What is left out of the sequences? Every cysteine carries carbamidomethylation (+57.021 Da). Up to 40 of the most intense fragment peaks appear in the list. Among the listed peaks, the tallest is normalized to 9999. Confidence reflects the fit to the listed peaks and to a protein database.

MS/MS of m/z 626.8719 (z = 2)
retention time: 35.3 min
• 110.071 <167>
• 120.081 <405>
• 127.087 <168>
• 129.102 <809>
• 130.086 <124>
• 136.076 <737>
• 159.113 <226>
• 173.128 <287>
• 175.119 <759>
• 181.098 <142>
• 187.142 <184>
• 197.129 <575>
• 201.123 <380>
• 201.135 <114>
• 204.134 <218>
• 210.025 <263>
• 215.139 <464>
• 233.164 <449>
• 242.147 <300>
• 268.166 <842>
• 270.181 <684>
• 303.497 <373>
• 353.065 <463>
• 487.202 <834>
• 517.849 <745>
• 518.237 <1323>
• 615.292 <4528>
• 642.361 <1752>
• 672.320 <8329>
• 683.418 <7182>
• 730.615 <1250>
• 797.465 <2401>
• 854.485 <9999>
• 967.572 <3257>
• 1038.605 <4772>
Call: ITALGNPGLLQR
Confidence: 0.99
Chemical formula: C55H97N17O16
Calculated monoisotopic mass: 1251.7299 Da
Share of listed intensity explained: 55%
From protein: proline dehydrogenase (CHLRE_16g648350v5, A0A2K3CSN7)
Residues: 434-445
Taxon: Chlamydomonas reinhardtii
Annotated peaks: {"175.119": "y1", "187.142": "a2", "197.129": "b2-18", "215.139": "b2", "268.166": "b3-18", "683.418": "y6", "797.465": "y7", "854.485": "y8", "967.572": "y9", "1038.605": "y10"}

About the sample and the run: Sample from Chlamydomonas reinhardtii. Conditions of this sample: material: cells, membrane-enriched pellet; treatment: control (UV-B blocked); time: 16 h; medium: High Salt Medium. The enzyme used for digestion was trypsin. Acquired on Q Exactive HF.